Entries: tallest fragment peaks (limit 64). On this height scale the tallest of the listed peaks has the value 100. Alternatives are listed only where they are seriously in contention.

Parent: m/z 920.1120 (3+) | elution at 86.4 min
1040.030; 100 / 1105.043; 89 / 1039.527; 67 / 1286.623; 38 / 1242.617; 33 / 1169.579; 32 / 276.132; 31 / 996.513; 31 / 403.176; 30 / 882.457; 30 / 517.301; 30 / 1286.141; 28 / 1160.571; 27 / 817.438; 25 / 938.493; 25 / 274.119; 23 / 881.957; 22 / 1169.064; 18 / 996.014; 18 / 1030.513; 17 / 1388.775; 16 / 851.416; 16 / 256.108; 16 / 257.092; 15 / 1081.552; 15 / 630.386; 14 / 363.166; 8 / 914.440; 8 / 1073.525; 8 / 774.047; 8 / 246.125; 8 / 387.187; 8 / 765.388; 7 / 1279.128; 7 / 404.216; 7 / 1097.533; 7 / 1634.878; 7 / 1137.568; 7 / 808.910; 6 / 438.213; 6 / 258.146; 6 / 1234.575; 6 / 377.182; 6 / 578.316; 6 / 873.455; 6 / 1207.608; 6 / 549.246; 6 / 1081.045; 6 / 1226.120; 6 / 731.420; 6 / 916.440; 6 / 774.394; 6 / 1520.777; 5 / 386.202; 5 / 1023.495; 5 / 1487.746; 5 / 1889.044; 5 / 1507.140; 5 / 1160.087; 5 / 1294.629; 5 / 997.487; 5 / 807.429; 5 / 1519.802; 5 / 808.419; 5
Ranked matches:
#1 WSFQMSDLENMTSAERITILQEK at M+1 [fairly confident]
Calculated mass: 2756.3150 Da
Intensity explained: 71%
Bond coverage: 15 of 22
Protein match: AT-rich interactive domain-containing protein 4B (ARID4B, Q4LE39)
Residues: 1217-1239
Taxon: Homo sapiens
Order taken from the database: T12-I17, Q21-K23
Peak annotations: a2 246.125, b2-H2O 256.108, y2-H2O 258.146, b2 274.119, int SFQ 363.166, y3-H2O 386.202, y3-NH3 387.187, b3-H2O 403.176, y3 404.216, y4 517.301, b4 549.246, y5 630.386, y6 731.420, y14-H2O^2 808.419, y14-NH3^2 808.910, y14^2 817.438, y15-NH3^2 873.455, y15^2 881.957, y15^2 13C 882.457, y16^2 938.493, y17^2 996.014, y17^2 13C 996.513, y18-H2O^2 1030.513, y18^2 1039.527, y18^2 13C 1040.030, y19^2 1105.043, y20-H2O^2 1160.087, y20-NH3^2 1160.571, y20^2 1169.064, y21^2 1242.617, y22^2 1286.141, y12 1388.775, y13 1519.802

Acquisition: The biological material was derived from Homo sapiens. Sample conditions: strain: U2OS; treatment: hydroxyurea; time: 2 h; extract: His10-SUMO-2 conjugate purification (denaturing). Proteolytic enzyme: trypsin. Acquired with HCD fragmentation.